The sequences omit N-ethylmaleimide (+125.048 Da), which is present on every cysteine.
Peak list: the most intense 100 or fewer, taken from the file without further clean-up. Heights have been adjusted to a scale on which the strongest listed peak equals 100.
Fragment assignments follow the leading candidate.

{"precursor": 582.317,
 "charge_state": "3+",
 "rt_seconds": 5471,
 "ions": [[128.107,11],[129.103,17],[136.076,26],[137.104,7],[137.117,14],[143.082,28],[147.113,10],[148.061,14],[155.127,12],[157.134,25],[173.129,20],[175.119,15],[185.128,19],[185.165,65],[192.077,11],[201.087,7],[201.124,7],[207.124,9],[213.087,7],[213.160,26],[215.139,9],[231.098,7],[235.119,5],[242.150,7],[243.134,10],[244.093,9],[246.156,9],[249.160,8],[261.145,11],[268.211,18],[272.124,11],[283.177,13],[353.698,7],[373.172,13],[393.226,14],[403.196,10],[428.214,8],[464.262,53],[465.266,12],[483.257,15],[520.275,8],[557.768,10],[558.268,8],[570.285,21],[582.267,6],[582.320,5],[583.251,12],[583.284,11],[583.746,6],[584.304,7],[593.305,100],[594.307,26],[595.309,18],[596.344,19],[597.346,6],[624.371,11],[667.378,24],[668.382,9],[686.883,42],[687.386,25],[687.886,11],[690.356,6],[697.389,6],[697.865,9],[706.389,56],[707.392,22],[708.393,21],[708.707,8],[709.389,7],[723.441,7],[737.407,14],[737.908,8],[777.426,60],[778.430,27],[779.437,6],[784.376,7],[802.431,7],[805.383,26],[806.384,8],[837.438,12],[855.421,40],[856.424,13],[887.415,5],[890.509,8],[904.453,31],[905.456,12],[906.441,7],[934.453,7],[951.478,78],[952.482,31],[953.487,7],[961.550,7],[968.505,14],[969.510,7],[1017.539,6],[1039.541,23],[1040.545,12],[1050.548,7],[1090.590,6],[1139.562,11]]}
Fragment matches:
175.12: y_1 +R
246.16: y_2 +A
393.23: y_3 +F
464.26: y_4 +A
593.31: y_5 +E
706.39: y_6 +I
353.70: y_6(2+)
777.43: y_7 +A
890.51: y_8 +I
961.55: y_9 +A
1090.59: y_10 +E
686.88: y_13(2+) +PGK
737.41: y_14(2+) +T
143.08: b_2 +AA
272.12: b_3 +E
373.17: b_4 +T
855.42: b_9
428.21: b_9(2+)
968.51: b_10 +I
1039.54: b_11 +A
520.28: b_11(2+)
951.48: b_10-NH3
157.13: int(AI-CO)
185.13: int(AI)
201.09: int(AE)
213.09: int(ET-H2O)
215.14: int(IE-CO)
231.10: int(ET)
243.13: int(IE)
283.18: int(PGK)
483.26: int(PGKEA)
596.34: int(PGKEAI)
465.27: y_4 iso1
594.31: y_5 iso1
595.31: y_5 iso2
597.35: int(PGKEAI) iso1
687.39: y_13(2+) iso1
687.89: y_13(2+) iso2
707.39: y_6 iso1
737.91: y_14(2+) iso1
778.43: y_7 iso1
779.44: y_7 iso2
856.42: b_9 iso1
952.48: b_10-NH3 iso1
953.49: b_10-NH3 iso2
969.51: b_10 iso1
1040.55: b_11 iso1
Top candidate: AAETPGKEAIAIEAFAR 99%
Mods: none; Formula: C77H125N21O25; Calculated monoisotopic mass: 1743.9155 Da; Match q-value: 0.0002; Taxon: Drosophila melanogaster; Precursor neutral mass: 1743.929 Da; Order taken from the database: P5-K7

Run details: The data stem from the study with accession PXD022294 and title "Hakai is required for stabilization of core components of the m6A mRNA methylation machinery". Biological source: Drosophila melanogaster. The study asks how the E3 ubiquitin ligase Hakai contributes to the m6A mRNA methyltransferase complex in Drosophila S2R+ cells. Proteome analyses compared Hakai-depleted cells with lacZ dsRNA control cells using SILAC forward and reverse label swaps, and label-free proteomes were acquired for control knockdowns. Sample conditions: strain: S2R+; material: cells; silac mix: Hakai knockdown (heavy) vs lacZ control knockdown (light), forward. Digestion: trypsin. The spectra come from Q Exactive Plus, and fragmentation was by HCD.